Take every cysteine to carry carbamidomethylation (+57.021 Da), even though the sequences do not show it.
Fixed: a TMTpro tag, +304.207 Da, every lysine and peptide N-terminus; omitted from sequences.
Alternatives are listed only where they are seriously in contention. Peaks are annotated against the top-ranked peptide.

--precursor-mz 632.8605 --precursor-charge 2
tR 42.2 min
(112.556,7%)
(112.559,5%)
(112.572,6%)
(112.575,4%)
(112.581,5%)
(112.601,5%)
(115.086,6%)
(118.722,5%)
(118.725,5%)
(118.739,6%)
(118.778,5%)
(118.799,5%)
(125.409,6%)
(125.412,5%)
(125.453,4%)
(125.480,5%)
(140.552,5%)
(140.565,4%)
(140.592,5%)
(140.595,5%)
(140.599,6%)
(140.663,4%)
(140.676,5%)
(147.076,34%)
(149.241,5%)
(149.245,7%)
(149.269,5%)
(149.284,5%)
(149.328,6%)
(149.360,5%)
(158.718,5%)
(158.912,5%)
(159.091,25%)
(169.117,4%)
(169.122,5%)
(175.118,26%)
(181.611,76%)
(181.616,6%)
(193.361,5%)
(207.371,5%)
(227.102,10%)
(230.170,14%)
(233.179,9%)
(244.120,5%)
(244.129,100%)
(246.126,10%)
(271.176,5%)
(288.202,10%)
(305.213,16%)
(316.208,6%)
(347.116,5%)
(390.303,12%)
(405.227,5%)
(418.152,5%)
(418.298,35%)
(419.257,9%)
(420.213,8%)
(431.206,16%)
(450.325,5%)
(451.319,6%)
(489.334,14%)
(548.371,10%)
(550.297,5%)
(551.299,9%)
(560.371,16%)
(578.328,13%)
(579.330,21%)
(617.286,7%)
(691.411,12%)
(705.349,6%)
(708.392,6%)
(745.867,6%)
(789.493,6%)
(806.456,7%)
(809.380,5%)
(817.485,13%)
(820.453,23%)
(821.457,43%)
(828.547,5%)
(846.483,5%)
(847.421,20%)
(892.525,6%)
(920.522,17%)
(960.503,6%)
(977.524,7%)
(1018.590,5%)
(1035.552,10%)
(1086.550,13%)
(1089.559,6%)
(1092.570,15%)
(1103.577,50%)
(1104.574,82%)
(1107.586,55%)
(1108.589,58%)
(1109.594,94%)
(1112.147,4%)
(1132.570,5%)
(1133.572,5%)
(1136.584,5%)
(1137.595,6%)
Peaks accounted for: Imm-W at 159.091, y_1 at 175.118, y_2-17 at 271.176, y_2 at 288.202, cleaved tag at 305.213, a_1 at 390.303, b_1 at 418.298, y_3-17 at 431.206, b_2 at 489.334, b_3 at 560.371, y_4-17 at 617.286, y_5 at 705.349, a_5 at 789.493, b_5 at 817.485, y_7 at 847.421, b_6 at 977.524
Sequences that fit: {"LAAAWCLR": 0.98}
Mods: only the fixed ones
Molecular formula: C51[13C]7H94N14[15N]2O13S
Theoretical neutral mass: 1263.7083 Da
Explained intensity: 18%
Organism: Homo sapiens

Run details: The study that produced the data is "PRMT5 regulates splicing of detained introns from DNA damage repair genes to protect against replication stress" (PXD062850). Taxon: Homo sapiens. Sample details: material: Merkel cell carcinoma cells. Digestion enzyme: trypsin. Spectra were recorded on Orbitrap Eclipse using HCD fragmentation.